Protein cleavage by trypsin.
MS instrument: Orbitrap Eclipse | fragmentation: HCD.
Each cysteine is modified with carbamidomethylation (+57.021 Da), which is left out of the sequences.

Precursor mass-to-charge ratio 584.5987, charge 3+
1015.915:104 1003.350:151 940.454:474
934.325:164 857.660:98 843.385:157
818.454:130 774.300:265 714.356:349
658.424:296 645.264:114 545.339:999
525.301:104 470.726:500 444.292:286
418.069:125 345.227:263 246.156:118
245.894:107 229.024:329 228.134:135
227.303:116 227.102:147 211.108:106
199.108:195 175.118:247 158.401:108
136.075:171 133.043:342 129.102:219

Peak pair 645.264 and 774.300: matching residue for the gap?
Observed difference: 129.036. Matching residue: glutamate (E). Residue mass: 129.043.

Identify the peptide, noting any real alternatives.
1. GDHTYAECCLTVVAR	confident

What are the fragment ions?
545.339 is y5+, 133.043 is imm. C(cam), 658.424 is y6+, 444.292 is y4+, 774.300 is b7+, 345.227 is y3+, 175.118 is y1+, 136.075 is imm. Y, 818.454 is y7+, 246.156 is y2+, 645.264 is b6+

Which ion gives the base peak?
m/z: 545.339 | Ion: y5+ | Description: the last 5 residues (TVVAR), charge 1+

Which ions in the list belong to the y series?
y1, y2, y3, y4, y5, y6 and y7.